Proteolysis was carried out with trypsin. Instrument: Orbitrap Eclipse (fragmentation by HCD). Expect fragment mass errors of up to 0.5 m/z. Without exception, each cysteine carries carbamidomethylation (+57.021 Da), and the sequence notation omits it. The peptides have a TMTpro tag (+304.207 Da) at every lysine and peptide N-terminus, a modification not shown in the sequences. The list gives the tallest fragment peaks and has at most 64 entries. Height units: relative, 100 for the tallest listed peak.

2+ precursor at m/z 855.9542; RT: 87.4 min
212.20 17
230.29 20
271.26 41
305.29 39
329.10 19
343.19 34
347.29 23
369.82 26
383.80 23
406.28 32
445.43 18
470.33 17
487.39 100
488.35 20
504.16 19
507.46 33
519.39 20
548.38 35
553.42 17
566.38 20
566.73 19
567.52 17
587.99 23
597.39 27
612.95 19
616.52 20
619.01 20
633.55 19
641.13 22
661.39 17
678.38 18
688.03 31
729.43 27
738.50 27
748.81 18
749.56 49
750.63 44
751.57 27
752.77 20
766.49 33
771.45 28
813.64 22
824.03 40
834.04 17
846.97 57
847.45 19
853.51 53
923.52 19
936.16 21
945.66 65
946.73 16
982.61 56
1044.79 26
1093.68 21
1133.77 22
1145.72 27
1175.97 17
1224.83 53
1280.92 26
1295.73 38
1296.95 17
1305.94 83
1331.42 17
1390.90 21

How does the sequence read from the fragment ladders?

Precursor (2+) at m/z 855.9542: neutral mass 1709.894 Da.

y ladder, read from the C-terminal end, beginning with water plus a proton (19.018):
y 487.39: +468.37 = a gap (residues unknown)
y 616.52: +129.13 = E
y 729.43: +112.91 = L/I
y 945.66: +216.23 = perhaps D + T, or E + S (order unknown)
y 1044.79: +99.13 = V
y 1145.72: +100.93 = T
Whole peptide (MH+) minus the last y ion: 565.18 = perhaps C(+57.02) + T, or F + N, or M(+15.99) + N, after taking off the terminal +304.21 (order unknown)

b ions in order from the N-terminus, measured from a proton (1.007):
b1 406.28: +405.27 = T with the terminal +304.21
b2 566.38: +160.10 = C(+57.02)
b4 766.49: +200.11 = perhaps A + E, or L/I + S, or T + V (order unknown)
b5 853.51: +87.02 = S
b6 982.61: +129.10 = E
b8 1224.83: +242.22 = perhaps E + L/I, or N + Q (order unknown)
b9 1295.73: +70.90 = A
Mass difference, last b ion to MH+ minus H2O: 397.16 = a gap (residues unknown)

Putting the steps together: TCTVSELEA<397.16>. This is not a full sequence. Any L could be I.

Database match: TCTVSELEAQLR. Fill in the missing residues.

QLR weighs 397.244, for the gap of 397.16.
Peptide mass: 1709.894 Da (calculated).

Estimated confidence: very high
Interpreted peaks:
  487.39 y4
  945.66 y8
  846.97 precursor-H2O 2+
  982.61 b6
  1224.83 b8
  853.51 b5
  271.26 y2-NH3
  1295.73 b9
  548.38 b2-H2O
  766.49 b4
  406.28 b1
  738.50 a4
  729.43 y6
  1145.72 y10
  1044.79 y9
  566.38 b2
  488.35 y4 isotope
  616.52 y5
  470.33 y4-NH3
  946.73 y8 isotope